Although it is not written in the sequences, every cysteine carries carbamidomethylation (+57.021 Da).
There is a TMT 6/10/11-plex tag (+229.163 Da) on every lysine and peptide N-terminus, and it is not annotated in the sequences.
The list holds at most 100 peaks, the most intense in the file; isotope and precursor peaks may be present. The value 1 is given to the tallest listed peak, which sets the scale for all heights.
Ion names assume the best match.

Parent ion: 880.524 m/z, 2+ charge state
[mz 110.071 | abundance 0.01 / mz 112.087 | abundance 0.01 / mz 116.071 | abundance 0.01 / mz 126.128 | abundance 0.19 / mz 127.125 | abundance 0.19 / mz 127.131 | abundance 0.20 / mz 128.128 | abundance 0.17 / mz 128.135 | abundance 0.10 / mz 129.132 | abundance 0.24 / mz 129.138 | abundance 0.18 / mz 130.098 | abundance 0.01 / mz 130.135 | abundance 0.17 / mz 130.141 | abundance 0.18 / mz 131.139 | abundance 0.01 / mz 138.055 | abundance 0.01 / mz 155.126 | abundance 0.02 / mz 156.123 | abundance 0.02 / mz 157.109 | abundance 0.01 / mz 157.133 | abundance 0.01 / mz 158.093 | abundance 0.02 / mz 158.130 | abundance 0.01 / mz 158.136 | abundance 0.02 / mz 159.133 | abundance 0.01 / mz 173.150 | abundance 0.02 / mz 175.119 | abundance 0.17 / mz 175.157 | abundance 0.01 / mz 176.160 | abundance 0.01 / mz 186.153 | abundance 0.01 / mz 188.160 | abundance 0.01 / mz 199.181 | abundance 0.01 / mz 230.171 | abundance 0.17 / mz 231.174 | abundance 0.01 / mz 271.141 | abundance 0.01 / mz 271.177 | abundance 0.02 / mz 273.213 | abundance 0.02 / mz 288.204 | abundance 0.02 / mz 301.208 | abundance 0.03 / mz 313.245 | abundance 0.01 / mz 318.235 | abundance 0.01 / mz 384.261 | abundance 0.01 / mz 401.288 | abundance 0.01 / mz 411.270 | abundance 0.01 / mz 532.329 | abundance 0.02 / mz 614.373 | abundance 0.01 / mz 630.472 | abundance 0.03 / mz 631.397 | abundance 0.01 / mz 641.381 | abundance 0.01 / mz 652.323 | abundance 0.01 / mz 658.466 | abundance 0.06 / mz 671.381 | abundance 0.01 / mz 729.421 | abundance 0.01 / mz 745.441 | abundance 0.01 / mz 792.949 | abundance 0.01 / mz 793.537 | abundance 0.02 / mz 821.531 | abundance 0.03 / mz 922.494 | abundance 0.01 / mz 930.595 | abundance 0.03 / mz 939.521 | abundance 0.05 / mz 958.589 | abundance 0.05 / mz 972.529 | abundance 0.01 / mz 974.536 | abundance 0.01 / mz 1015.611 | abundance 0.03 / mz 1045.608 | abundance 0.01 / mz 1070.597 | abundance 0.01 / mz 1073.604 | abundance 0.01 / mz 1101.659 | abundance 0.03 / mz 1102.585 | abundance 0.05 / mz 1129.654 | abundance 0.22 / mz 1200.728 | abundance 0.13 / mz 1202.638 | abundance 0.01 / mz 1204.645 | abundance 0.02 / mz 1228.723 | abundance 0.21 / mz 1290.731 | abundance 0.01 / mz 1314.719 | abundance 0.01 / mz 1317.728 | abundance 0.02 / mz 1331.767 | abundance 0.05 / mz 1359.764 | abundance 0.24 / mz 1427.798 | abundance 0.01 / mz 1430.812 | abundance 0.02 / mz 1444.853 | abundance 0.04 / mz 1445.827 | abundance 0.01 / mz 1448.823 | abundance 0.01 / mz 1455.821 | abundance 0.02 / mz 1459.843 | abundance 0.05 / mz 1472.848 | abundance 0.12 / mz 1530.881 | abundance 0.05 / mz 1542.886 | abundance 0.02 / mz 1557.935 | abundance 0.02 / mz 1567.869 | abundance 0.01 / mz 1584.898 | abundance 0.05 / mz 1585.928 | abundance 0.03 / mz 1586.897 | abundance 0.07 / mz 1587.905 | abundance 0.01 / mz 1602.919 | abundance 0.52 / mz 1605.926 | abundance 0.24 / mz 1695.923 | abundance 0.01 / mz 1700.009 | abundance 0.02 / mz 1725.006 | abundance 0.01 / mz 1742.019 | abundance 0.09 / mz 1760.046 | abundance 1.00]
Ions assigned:
  175.119 y1
  288.204 y2
  401.288 y3
  532.329 y4
  631.397 y5
  745.441 y6
  939.521 y8
  1102.585 y9
  1459.843 y10
  301.208 b1
  658.466 b2
  821.531 b3
  958.589 b4
  1015.611 b5
  1129.654 b6
  1228.723 b7
  1359.764 b8
  1472.848 b9
  1585.928 b10
  157.109 y1-H2O
  158.093 y1-NH3
  271.177 y2-NH3
  384.261 y3-NH3
  614.373 y5-NH3
  922.494 y8-NH3
  671.381 b8-H2O++
  1455.821 b9-NH3
  273.213 a1
  630.472 a2
  793.537 a3
  930.595 a4
  1101.659 a6
  1200.728 a7
  1331.767 a8
  1444.853 a9
  1557.935 a10
  1760.046 precursor
  271.141 int. GNV
  110.071 imm. H
  112.087 imm. R-NH3
  230.171 tag ion
  126.128 reporter
  127.125 reporter
  127.131 reporter
  128.128 reporter
  128.135 reporter
  129.132 reporter
  129.138 reporter
  130.135 reporter
  130.141 reporter
  131.139 reporter
  231.174 tag ion isotope
Peptide: AKYHGNVMLLR
Probability: 99%
PTMs: only the fixed ones
Chemical formula: C74[13C]8H136N20[15N]2O18S
Intensity explained: 76%
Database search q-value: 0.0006
Protein match: Fatty acid synthase (FASN, P49327)
Precursor neutral mass: 1759.033 Da

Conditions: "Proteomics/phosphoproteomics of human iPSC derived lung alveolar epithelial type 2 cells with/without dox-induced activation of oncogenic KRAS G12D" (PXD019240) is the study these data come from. The sample was obtained from Homo sapiens. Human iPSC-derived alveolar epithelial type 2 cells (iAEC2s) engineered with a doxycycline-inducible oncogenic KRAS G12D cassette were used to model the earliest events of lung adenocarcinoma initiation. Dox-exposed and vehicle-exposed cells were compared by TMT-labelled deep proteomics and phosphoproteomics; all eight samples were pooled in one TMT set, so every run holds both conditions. Sample conditions: strain: iPSC line with NKX2-1 GFP and SFTPC tdTomato reporters; material: iPSC-derived alveolar epithelial type 2 cells; genotype: doxycycline-inducible KRAS G12D in AAVS1; extract: whole proteome; tmt mix: doxycycline vs vehicle. Cleaved with trypsin. The instrument was Q Exactive HF-X. Where isotope peaks gave a fragment's charge, it was converted to its singly charged m/z.